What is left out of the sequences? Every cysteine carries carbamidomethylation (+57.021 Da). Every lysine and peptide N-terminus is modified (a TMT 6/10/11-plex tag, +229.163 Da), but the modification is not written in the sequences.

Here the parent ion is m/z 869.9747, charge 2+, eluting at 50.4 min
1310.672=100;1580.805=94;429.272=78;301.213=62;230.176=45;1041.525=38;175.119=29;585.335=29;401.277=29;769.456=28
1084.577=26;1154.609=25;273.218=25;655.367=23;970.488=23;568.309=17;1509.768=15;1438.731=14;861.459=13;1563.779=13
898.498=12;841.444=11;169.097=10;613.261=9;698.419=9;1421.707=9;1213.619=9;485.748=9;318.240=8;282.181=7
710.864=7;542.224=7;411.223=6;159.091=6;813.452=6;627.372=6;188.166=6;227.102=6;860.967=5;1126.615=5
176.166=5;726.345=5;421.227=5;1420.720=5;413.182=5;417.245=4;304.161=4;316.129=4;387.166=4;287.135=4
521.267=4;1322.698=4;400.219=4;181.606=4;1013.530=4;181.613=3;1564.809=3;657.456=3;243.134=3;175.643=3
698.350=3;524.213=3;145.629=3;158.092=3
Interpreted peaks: 175.119 y_1, 304.161 y_2, 417.245 y_3, 585.335 y_5, 698.419 y_6, 769.456 y_7, 898.498 y_8, 1084.577 y_9, 1213.619 y_10, 1310.672 y_11, 1438.731 y_12, 655.367 b_4, 841.444 b_5, 970.488 b_6, 1041.525 b_7, 1154.609 b_8, 1322.698 b_10, 1564.809 b_12, 158.092 y_1-NH3, 287.135 y_2-NH3, 400.219 y_3-NH3, 568.309 y_5-NH3, 1420.720 y_12-H2O, 1421.707 y_12-NH3, 710.864 y_12-H2O^2, 1013.530 a_7, 1126.615 a_8, 860.967 parent-H2O^2, 861.459 parent-NH3^2, 169.097 int. PA, 227.102 int. PE, 243.134 int. IE, 282.181 int. ALP, 316.129 int. EW, 387.166 int. WEA, 411.223 int. EALP, 413.182 int. PEW, 542.224 int. PEWE, 613.261 int. PEWEA, 726.345 int. PEWEAL, 159.091 immonium W
Suggested sequence: AQPEWEALPAIER (prob. 99%)
Formula: C76[13C]4H124N19[15N]O23
Precursor error: +5.5 ppm
Matched intensity: 56%
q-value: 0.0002
Precursor neutral mass: 1737.935 Da

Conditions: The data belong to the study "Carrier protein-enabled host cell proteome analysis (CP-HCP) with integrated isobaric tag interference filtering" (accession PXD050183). Taxonomy: Escherichia coli. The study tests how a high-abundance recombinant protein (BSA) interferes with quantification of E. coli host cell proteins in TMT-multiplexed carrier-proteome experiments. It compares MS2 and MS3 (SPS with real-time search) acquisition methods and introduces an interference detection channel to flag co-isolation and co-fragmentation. Sample details: strain: DH5-alpha; material: cell lysate digest; medium: LB broth. Peptides were generated by digestion with trypsin. Instrument: Orbitrap Fusion; fragmentation: HCD.